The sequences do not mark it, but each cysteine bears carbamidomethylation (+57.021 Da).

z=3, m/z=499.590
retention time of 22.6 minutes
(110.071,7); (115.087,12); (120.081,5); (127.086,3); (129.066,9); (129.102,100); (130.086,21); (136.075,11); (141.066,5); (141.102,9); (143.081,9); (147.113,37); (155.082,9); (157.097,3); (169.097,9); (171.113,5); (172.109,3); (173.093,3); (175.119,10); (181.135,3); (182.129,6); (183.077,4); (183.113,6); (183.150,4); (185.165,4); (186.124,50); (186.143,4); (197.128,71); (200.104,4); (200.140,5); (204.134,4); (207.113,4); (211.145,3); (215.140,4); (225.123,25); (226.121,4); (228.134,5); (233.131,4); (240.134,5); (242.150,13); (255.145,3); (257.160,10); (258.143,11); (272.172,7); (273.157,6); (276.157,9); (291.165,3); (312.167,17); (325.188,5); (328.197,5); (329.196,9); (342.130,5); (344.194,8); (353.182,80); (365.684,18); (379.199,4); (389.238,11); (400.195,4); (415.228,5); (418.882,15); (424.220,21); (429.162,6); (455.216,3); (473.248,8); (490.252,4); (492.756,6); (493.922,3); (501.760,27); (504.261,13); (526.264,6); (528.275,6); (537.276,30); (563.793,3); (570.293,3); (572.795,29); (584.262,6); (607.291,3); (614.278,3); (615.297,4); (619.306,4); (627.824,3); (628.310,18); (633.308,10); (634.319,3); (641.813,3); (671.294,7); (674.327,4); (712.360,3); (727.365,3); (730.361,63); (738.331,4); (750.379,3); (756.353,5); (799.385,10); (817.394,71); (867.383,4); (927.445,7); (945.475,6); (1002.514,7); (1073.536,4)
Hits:
- [-18.0106]-ELQAAGKSPEDLEK (prob. 75%)
Interpreted peaks:
- y1, 147.113
- y2, 276.157
- y3, 389.238
- y4, 504.261
- y5, 633.308
- y6, 730.361
- y6 2+, 365.684
- y7, 817.394
- y8 2+, 473.248
- y9, 1002.514
- y9 2+, 501.760
- y10, 1073.536
- y10 2+, 537.276
- y11 2+, 572.795
- b2, 225.123
- b3, 353.182
- b4, 424.220
- y1-H2O, 129.102
- y1-NH3, 130.086
- y2-H2O, 258.143
- y5-H2O, 615.297
- y7-H2O, 799.385
- y7-H2O 2+, 400.195
- y9-H2O 2+, 492.756
- y10-H2O 2+, 528.275
- y11-H2O 2+, 563.793
- y12-H2O 2+, 627.824
- y12-NH3 2+, 628.310
- b2-H2O, 207.113
- b8-NH3, 750.379
- a2, 197.128
- a3, 325.188
- int. AA-CO, 115.087
- int. AG, 129.066
- int. AA, 143.081
- int. QA-CO, 172.109
- int. GK, 186.124
- int. QA, 200.104
- int. LQ, 242.150
- int. GKS-H2O, 255.145
- int. AGK, 257.160
- int. GKS, 273.157
- int. AAGK, 328.197
- int. PED, 342.130
- int. AGKS, 344.194
- int. SPED, 429.162
- int. PEDL, 455.216

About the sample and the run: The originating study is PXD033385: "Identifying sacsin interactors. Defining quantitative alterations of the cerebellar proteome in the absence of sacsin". The study covers Homo sapiens and Mus musculus. Sample details: strain: C57BL/6; material: cerebellum; genotype: Sacs knockout; extract: whole tissue lysate (8 M urea); method: Orbitrap Exploris 480. Digestion: trypsin. Tandem mass spectra were obtained by HCD.